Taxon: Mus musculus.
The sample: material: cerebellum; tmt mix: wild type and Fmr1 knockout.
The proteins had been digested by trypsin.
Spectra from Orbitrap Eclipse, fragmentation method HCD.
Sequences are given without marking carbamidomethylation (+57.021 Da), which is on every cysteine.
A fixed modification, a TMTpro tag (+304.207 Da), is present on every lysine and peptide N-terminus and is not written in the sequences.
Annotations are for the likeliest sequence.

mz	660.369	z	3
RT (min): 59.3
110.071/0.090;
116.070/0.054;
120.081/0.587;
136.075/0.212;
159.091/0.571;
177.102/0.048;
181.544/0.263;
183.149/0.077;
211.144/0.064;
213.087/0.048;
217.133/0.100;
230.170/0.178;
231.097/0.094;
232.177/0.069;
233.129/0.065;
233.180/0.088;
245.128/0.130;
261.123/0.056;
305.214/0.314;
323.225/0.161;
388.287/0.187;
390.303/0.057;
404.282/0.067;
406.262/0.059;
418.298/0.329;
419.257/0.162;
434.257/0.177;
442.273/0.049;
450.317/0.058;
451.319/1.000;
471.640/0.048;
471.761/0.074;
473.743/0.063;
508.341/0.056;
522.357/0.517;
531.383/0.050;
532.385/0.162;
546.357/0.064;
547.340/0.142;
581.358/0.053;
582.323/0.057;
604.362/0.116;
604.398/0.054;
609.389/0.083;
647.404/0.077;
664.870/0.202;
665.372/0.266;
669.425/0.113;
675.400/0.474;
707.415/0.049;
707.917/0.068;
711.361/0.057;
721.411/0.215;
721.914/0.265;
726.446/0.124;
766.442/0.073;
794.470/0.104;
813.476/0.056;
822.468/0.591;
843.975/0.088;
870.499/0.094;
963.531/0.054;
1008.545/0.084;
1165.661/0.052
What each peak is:
451.32 → y1 +K
522.36 → y2 +A
669.43 → y3 +F
726.45 → y4 +G
813.48 → y5 +S
870.50 → y6 +G
434.26 → b1 +E
547.34 → b2 +L
604.36 → b3 +G
675.40 → b4 +A
822.47 → b5 +F
1008.55 → b6 +W
406.26 → a1
647.40 → a4
794.47 → a5
120.08 → Imm-F
159.09 → Imm-W
305.21 → intact tag
Putative peptide: ELGAFWTGSGFAK, probability 99%
Calculated mass: 1978.0809 Da; Share of listed intensity explained: 52%; Bond coverage: 12 of 12; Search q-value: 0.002; From protein: Signal peptide peptidase-like 2B (Sppl2b, Q3TD49); Species: Mus musculus; Neutral mass: 1978.085 Da; Residues the ladder does not order: none